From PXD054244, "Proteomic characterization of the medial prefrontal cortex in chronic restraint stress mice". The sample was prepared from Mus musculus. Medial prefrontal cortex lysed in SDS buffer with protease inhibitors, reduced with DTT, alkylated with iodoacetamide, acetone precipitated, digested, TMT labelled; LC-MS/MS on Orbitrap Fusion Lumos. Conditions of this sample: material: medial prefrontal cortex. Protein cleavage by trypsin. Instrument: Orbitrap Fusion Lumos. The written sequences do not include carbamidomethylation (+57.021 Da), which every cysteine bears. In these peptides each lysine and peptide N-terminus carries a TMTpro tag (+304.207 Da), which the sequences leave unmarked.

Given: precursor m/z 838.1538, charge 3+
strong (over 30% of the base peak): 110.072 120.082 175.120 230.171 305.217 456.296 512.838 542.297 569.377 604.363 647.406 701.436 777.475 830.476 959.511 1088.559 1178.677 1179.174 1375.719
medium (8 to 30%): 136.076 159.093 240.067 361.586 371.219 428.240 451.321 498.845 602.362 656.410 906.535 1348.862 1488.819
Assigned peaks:
175.120 y1
305.217 whole tag
456.296 b3^2
512.838 b4^2
569.377 b5^2
602.362 y5
647.406 b7-H2O^2
656.410 b7^2
701.436 y6
777.475 b9^2
830.476 y7
959.511 y8
1088.559 y9
1375.719 y12
1488.819 y13
Leading candidate: KSSLISSLEEEVSILNR, probability 0.99
Formula: C97[13C]14H192N24[15N]4O36
Mass error: -0.4 ppm
Backbone bonds with an ion: 10 of 16
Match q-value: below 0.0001
Source protein: Nuclear mitotic apparatus protein 1 (Numa1, E9Q7G0)
Location: 1219-1235
Measured neutral mass: 2511.440 Da